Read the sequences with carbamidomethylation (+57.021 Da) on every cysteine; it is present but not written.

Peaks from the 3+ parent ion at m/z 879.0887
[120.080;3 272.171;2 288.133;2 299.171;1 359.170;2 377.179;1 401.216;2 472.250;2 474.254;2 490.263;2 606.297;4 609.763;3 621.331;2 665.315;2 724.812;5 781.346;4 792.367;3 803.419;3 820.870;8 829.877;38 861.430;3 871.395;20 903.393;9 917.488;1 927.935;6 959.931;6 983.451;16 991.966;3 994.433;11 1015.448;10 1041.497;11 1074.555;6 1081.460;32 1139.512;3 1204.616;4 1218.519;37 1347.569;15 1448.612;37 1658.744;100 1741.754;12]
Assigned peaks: immonium F at 120.08, y2 at 272.17, int(AVQ) at 299.17, int(GFTA) at 377.18, b4-H2O at 401.22, b5-H2O at 472.25, b5 at 490.26, y5 at 606.30, y10²⁺ at 609.76, y12²⁺ at 724.81, y13²⁺ at 781.35, y6 at 792.37, y14-H2O²⁺ at 820.87, y14²⁺ at 829.88, y15-CH4SO²⁺ at 871.40, y15²⁺ at 903.39, y16-CH4SO²⁺ at 927.94, y16²⁺ at 959.93, y8 at 994.43, y17-NH3²⁺ at 1015.45, b10 at 1074.56, y9 at 1081.46, y10 at 1218.52, y11 at 1347.57, y12 at 1448.61, y14 at 1658.74
Call: LGFTAVQLM(+15.99)PLTEHSDSWGYNPR
Posterior probability: 99%
Modified residues: oxidation on M9
Elemental formula: C118H175N31O36S
Theoretical neutral mass: 2634.2537 Da
Error: -3.6 ppm
Matched intensity: 85%
Protein: Glycosyl hydrolase family 13 catalytic domain-containing protein (PPAR00522_LOCUS14248, A0A7S0YJE6)
Residues: 339-361
Precursor neutral mass: 2634.244 Da

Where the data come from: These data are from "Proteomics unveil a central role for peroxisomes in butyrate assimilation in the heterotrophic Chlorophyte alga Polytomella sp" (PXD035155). Species of origin: Polytomella sp. SAG 198.80. Experimental condition: strain: SAG 198.80; material: cells; medium: HAP medium with acetate (1 gC/L); time: exponential growth phase. Digest: trypsin. The mass spectrometer used for acquisition was Q Exactive HF.